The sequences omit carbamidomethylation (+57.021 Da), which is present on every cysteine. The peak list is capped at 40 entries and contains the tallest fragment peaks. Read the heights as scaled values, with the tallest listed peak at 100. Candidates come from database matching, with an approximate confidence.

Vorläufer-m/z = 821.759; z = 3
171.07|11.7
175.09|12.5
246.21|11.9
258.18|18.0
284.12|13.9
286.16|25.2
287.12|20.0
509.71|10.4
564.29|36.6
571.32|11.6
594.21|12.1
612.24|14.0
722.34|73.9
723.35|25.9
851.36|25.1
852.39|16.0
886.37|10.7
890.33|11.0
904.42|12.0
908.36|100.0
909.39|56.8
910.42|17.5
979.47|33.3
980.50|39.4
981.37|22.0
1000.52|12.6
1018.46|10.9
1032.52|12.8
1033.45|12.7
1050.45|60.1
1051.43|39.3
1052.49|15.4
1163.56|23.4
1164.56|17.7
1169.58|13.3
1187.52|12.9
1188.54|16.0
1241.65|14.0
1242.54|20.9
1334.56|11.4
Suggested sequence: STASQTAWALIGLLAAGEGTGNFAR (confidence 0.99)
PTMs: none; Molecular formula: C108H171N31O35; Protein match: Squalene-hopene cyclase (Tery_0727, Q118B5); Taxon: Trichodesmium erythraeum; Precursor neutral mass: 2462.255 Da; Residues the ladder does not order: T2-A9, L10-G12, G19-T20, G21-F23
Peaks accounted for:
b2-H2O 171.07
y1 175.09
y2 246.21
y5 564.29
b12(2+) 594.21
y7 722.34
y7 iso1 723.35
y8 851.36
y8 iso1 852.39
b9-H2O 886.37
y9-H2O 890.33
b9 904.42
y9 908.36
y9 iso1 909.39
y10 979.47
b10-NH3 1000.52
y11-H2O 1032.52
y11 1050.45
y11 iso1 1051.43
y12 1163.56
y12 iso1 1164.56
b12-H2O 1169.58
b12 1187.52
y24(2+) 1188.54

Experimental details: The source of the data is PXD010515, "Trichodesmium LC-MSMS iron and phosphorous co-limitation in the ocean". organism=Trichodesmium erythraeum IMS101. Conditions of this sample: strain: IMS101. Peptides were generated by digestion with trypsin. Mass spectrometer: Orbitrap Fusion. Fragments were measured at unit resolution, so match them within 0.5 m/z.